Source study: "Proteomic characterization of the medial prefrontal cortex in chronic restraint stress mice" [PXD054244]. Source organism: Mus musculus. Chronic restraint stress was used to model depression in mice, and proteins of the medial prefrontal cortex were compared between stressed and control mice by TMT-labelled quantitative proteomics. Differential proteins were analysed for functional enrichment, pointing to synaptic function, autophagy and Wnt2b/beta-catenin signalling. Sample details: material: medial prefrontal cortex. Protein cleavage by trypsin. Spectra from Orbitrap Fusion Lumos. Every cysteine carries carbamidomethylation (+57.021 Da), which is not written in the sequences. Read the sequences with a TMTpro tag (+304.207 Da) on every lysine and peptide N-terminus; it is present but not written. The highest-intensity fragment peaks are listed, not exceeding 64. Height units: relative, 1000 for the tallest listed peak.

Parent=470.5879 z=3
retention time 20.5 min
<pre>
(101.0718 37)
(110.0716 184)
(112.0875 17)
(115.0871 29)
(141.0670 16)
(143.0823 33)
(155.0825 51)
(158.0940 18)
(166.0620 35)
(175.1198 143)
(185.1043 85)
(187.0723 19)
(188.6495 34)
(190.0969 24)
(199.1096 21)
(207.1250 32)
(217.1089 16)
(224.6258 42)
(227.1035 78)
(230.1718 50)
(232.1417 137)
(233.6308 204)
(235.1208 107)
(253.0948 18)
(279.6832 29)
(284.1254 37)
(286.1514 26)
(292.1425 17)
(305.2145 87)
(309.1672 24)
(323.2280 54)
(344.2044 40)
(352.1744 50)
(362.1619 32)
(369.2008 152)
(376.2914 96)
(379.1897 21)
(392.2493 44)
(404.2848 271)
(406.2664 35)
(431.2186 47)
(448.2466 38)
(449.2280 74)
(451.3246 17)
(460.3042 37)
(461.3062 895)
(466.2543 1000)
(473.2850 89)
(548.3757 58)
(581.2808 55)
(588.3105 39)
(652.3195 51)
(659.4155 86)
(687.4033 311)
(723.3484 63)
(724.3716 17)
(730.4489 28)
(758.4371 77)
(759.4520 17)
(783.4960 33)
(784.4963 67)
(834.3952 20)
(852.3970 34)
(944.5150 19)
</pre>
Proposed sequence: VGPEAADPHGR
Certainty: 99%
Modifications: only the fixed ones | Elemental formula: C54[13C]7H97N17[15N]2O19 | Calculated monoisotopic mass: 1408.7384 Da | Error: +2.5 ppm | Matched intensity: 79% | Protein match: Synaptotagmin-3 (Syt3, O35681) | Residues: 534-544 | Neutral mass: 1408.742 Da | Order not fixed by the main ion series: none
What each peak is:
<pre>
(101.0718 37) (n/a)
(110.0716 184) (imm H)
(112.0875 17) (imm R-NH3)
(115.0871 29) (int AA-CO)
(141.0670 16) (n/a)
(143.0823 33) (int AA)
(155.0825 51) (int GP)
(158.0940 18) (y1-NH3)
(166.0620 35) (n/a)
(175.1198 143) (y1)
(185.1043 85) (y3^2+)
(187.0723 19) (int AD)
(188.6495 34) (n/a)
(190.0969 24) (n/a)
(199.1096 21) (int PE-CO)
(207.1250 32) (int PH-CO)
(217.1089 16) (n/a)
(224.6258 42) (n/a)
(227.1035 78) (int PE)
(230.1718 50) (n/a)
(232.1417 137) (y2)
(233.6308 204) (y4^2+)
(235.1208 107) (int PH)
(253.0948 18) (n/a)
(279.6832 29) (n/a)
(284.1254 37) (int GPE)
(286.1514 26) (n/a)
(292.1425 17) (int PHG)
(305.2145 87) (intact tag)
(309.1672 24) (n/a)
(323.2280 54) (n/a)
(344.2044 40) (n/a)
(352.1744 50) (y3-NH3)
(362.1619 32) (n/a)
(369.2008 152) (y3)
(376.2914 96) (a1)
(379.1897 21) (n/a)
(392.2493 44) (n/a)
(404.2848 271) (b1)
(406.2664 35) (n/a)
(431.2186 47) (n/a)
(448.2466 38) (y4-H2O)
(449.2280 74) (y4-NH3)
(451.3246 17) (n/a)
(460.3042 37) (n/a)
(461.3062 895) (b2)
(466.2543 1000) (y4)
(473.2850 89) (n/a)
(548.3757 58) (n/a)
(581.2808 55) (y5)
(588.3105 39) (n/a)
(652.3195 51) (y6)
(659.4155 86) (n/a)
(687.4033 311) (b4)
(723.3484 63) (n/a)
(724.3716 17) (n/a)
(730.4489 28) (a5)
(758.4371 77) (b5)
(759.4520 17) (n/a)
(783.4960 33) (n/a)
(784.4963 67) (n/a)
(834.3952 20) (y8-H2O)
(852.3970 34) (y8)
(944.5150 19) (n/a)
</pre>